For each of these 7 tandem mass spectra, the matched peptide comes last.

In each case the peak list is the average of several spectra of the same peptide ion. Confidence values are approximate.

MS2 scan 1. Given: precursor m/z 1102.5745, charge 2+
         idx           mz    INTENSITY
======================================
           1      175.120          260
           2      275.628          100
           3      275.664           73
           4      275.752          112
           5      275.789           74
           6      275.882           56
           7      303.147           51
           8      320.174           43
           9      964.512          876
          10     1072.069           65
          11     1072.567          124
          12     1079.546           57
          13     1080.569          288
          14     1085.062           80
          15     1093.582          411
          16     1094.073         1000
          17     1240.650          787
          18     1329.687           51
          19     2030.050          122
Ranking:
#1 YRNIGISAHIDAGKTTTTER [very likely, 90%]
Chemical formula: C93H154N30O32 | Calculated monoisotopic mass: 2203.1345 Da | Matched intensity: 79%
Peak labels:
mz,ion
175.120,y1
303.147,b2-NH3
320.174,b2
964.512,y9
1079.546,y10
1093.582,prec-H2O^2+
1094.073,prec-NH3^2+
1240.650,b11
1329.687,y12
2030.050,b19

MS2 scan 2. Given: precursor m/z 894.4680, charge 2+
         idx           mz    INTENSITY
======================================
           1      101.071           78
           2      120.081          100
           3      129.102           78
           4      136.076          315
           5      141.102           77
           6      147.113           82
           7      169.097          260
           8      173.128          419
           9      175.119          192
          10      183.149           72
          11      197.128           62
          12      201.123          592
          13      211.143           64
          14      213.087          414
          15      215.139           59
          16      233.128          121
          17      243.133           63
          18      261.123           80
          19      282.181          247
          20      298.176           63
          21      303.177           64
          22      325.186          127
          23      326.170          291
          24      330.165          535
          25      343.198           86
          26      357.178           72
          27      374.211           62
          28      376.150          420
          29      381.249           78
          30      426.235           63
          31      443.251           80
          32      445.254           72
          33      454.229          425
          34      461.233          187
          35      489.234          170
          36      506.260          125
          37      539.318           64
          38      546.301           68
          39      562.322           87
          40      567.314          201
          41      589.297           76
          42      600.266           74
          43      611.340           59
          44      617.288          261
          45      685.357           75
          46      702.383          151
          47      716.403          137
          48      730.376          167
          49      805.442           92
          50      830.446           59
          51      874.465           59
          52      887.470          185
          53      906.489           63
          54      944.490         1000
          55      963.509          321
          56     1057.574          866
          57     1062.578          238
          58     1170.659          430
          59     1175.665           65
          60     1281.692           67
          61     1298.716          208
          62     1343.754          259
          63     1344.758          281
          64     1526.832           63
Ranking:
#1 YPDLQ[Deamidated]IIGGNVATAAGAR [near certain, 99%]
Chemical formula: C78H126N22O26 | Calculated monoisotopic mass: 1786.9214 Da | Matched intensity: 41%
Peak labels:
mz,ion
136.076,imm. Y
175.119,y1
233.128,a2
261.123,b2
303.177,y3
326.170,PDL internal
343.198,VATA internal
374.211,y4
376.150,b3
445.254,y5
461.233,a4
489.234,b4
546.301,y6
600.266,b5-H2O
716.403,y8
830.446,y9
887.470,y10
944.490,y11
1057.574,y12
1170.659,y13
1281.692,y14-H2O

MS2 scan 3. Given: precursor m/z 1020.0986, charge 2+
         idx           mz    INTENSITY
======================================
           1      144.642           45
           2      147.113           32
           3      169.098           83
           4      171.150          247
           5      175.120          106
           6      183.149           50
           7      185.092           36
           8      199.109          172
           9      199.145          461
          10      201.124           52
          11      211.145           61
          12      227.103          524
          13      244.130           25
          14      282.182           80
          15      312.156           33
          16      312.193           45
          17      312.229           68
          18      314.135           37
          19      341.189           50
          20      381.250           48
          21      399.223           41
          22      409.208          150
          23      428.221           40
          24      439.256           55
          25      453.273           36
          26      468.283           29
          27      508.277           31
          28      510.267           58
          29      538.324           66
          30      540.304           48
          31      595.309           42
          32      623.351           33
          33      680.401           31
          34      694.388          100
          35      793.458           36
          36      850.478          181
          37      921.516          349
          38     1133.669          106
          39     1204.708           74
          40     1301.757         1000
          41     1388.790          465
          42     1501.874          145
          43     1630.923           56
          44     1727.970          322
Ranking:
#1 VVLPELSPALVAGVALSFTR [near certain, 99%]
Chemical formula: C95H159N23O26 | Calculated monoisotopic mass: 2038.1827 Da | Matched intensity: 89%
Peak labels:
mz,ion
169.098,PA internal
171.150,a2
175.120,y1
183.149,LP-CO internal
185.092,SP internal
199.109,PE-CO internal
199.145,b2
201.124,LS internal
211.145,LP internal
227.103,PE internal
282.182,PAL internal
312.229,b3
381.250,PALV internal
439.256,VLPE internal
453.273,LPEL internal
510.267,y4
538.324,b5
595.309,PELSPA internal
623.351,y5
694.388,y6
793.458,y7
850.478,y8
921.516,y9
1133.669,y11
1204.708,y12
1301.757,y13
1388.790,y14
1501.874,y15
1630.923,y16
1727.970,y17

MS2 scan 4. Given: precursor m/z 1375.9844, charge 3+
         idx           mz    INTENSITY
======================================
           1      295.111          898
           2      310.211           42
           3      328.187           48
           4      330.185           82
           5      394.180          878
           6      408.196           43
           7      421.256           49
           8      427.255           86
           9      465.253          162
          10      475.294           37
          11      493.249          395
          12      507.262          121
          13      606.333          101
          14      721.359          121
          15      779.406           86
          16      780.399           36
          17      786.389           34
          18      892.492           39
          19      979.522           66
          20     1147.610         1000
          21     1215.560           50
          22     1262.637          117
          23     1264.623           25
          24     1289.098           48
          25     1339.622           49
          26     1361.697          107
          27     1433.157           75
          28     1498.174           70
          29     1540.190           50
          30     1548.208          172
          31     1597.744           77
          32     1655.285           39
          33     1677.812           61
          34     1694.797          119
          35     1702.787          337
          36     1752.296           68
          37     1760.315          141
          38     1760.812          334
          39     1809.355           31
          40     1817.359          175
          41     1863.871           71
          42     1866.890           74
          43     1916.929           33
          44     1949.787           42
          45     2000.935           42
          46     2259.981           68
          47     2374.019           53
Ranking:
#1 YMVVIDPLVTETSTFWQN[Deamidated]HGESNDVDPASIQTEVFR [very likely, 90%]
#2 YMVVIDPLVTETSTFWQ[Deamidated]NHGESNDVDPASIQTEVFR [long shot, 5%]
Chemical formula: C183H273N45O62S | Calculated monoisotopic mass: 4124.9313 Da | Matched intensity: 81%
Peak labels, taking the likeliest candidate:
mz,ion
295.111,b2
310.211,PLV internal
328.187,VID internal
330.185,MVV internal
394.180,b3
421.256,y3
427.255,VVID internal
465.253,a4
493.249,b4
606.333,b5
721.359,b6
779.406,y6
780.399,y6 iso1
892.492,y7
979.522,y8
1147.610,y10
1215.560,y21^2+
1262.637,y11
1289.098,y22^2+
1339.622,y23^2+
1361.697,b12
1498.174,y26^2+
1540.190,y27-NH3^2+
1677.812,y15
1694.797,y30-NH3^2+
1752.296,y31-NH3^2+
1760.812,y31^2+
1817.359,y32^2+
1863.871,y17
1866.890,y33^2+
2000.935,y18

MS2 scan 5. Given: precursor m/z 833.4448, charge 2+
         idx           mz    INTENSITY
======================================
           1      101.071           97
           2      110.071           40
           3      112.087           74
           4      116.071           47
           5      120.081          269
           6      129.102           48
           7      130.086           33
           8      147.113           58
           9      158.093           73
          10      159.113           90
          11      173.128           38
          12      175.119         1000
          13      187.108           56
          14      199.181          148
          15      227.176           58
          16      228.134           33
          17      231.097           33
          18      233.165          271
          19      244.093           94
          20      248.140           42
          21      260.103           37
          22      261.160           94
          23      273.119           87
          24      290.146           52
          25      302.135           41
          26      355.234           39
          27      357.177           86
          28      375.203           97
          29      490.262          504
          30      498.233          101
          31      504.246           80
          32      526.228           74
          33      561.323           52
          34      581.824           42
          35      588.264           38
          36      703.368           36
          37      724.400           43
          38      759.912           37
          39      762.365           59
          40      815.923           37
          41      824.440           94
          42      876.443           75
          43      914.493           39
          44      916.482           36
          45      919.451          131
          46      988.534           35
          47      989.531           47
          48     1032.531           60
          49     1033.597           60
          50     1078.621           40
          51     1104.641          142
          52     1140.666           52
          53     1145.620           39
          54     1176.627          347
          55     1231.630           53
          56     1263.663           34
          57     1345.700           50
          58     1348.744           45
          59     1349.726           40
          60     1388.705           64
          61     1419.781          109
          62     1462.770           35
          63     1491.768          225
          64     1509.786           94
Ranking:
#1 FINELLPVIDSLDR with a sodium ion in place of a proton (+21.982 Da); the site is not settled [near certain, 99%]
Peak labels:
mz,ion
112.087,imm. R-NH3
120.081,imm. F
158.093,y1-NH3
175.119,y1
199.181,LL-CO internal
227.176,LL internal
228.134,IN internal
233.165,a2
261.160,b2
273.119,y2-NH3
290.146,y2
375.203,b3
490.262,y4
498.233,a4
526.228,b4
588.264,y5-NH3
703.368,y12^2+
759.912,y13^2+
824.440,prec-H2O^2+
914.493,y8
1140.666,y10
1176.627,b10
1263.663,b11
1388.705,y12-NH3
1491.768,b13

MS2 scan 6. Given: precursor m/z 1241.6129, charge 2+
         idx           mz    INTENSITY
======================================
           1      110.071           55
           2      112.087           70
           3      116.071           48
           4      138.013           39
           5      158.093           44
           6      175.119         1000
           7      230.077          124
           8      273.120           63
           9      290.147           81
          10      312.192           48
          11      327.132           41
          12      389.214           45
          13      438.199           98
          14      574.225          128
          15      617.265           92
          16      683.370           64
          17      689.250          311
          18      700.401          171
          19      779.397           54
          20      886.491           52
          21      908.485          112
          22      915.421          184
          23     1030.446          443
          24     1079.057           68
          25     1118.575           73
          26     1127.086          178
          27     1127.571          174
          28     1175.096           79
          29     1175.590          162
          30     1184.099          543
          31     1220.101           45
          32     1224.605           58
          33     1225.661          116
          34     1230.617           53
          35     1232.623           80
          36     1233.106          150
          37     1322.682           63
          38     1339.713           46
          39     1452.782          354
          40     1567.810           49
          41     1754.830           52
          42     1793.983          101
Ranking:
#1 DNPPQDLIDLNPNQSVPTLVDR with a sodium ion in place of a proton (+21.982 Da) (unlocalised) [near certain, 99%]
Peak labels:
mz,ion
112.087,imm. R-NH3
158.093,y1-NH3
175.119,y1
230.077,b2
273.120,y2-NH3
290.147,y2
312.192,PTL internal
327.132,b3
389.214,y3
683.370,y6-NH3
689.250,b6
700.401,y6
915.421,b8
1030.446,b9
1118.575,y20-NH3^2+
1127.086,y20^2+
1127.571,y20^2+ iso1
1175.096,y21-H2O^2+
1175.590,y21-NH3^2+
1184.099,y21^2+
1225.661,y11
1233.106,prec-NH3^2+
1322.682,y12-NH3
1452.782,y13
1567.810,y14
1793.983,y16

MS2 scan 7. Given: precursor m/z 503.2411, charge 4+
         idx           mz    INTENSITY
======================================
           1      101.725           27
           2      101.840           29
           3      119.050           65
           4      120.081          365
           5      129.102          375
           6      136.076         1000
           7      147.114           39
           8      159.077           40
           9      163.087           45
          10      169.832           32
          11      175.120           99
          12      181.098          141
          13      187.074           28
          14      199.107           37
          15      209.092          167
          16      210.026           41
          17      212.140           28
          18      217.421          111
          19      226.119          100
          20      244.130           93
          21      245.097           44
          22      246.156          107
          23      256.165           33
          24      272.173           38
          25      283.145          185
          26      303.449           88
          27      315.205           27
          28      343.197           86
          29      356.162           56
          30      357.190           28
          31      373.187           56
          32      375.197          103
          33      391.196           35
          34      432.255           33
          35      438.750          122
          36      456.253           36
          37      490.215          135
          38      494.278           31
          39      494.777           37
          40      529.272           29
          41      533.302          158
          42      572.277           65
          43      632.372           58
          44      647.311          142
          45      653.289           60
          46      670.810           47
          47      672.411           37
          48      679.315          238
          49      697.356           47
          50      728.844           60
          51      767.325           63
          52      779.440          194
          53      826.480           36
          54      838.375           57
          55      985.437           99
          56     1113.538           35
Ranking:
#1 YFDKVPM[Oxidation]KFANYDEAR [near certain, 99%]
Chemical formula: C92H132N22O27S | Calculated monoisotopic mass: 2008.9353 Da | Matched intensity: 54%
Peak labels:
mz,ion
120.081,imm. F
136.076,imm. Y
175.120,y1
244.130,DK internal
245.097,PM[Oxidation] internal
246.156,y2
283.145,a2
343.197,DKV internal
357.190,y3-H2O
373.187,PM[Oxidation]K internal
375.197,y3
391.196,FDK internal
490.215,y4
653.289,y5
670.810,b11-NH3^2+
679.315,b11^2+
728.844,y12^2+
767.325,y6
838.375,y7
985.437,y8
1113.538,y9

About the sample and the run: The sample originates from Escherichia coli. The experiment used HCD for fragmentation.